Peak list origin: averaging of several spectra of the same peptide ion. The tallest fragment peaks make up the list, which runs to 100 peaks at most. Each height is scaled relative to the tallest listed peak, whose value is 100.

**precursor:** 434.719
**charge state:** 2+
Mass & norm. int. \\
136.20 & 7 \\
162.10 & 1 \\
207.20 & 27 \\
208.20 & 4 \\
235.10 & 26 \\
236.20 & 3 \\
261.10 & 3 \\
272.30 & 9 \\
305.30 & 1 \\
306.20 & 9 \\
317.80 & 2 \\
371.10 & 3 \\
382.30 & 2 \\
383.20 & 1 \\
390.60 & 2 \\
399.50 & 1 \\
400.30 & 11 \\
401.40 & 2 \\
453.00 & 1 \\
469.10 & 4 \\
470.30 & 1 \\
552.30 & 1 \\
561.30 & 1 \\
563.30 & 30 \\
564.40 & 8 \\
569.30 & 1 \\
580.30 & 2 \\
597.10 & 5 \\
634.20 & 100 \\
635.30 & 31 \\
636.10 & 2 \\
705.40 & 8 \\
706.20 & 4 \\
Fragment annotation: [(272.30, "y(2) +PR"), (400.30, "y(3) +Q"), (563.30, "y(4) +Y"), (634.20, "y(5) +A"), (705.40, "y(6) +A"), (235.10, "b(2) +YA"), (306.20, "b(3) +A"), (469.10, "b(4) +Y"), (597.10, "b(5) +Q"), (580.30, "b(5)-NH3"), (207.20, "a(2)"), (401.40, "y(3) iso1"), (470.30, "b(4) iso1"), (564.40, "y(4) iso1"), (635.30, "y(5) iso1")]
Suggested sequence: YAAYQPR (very high, 99%)
Modified residues: none; Calculated monoisotopic mass: 867.4239 Da; Intensity explained: 87%; Backbone bonds with an ion: 5 of 6; Protein match: Xylulose kinase (xylB, P09099); Order not shown by the fragments: P6-R7

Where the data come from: Organism(s): Escherichia coli. Peptides were fragmented with CID. Fragment tolerance: 0.5 m/z.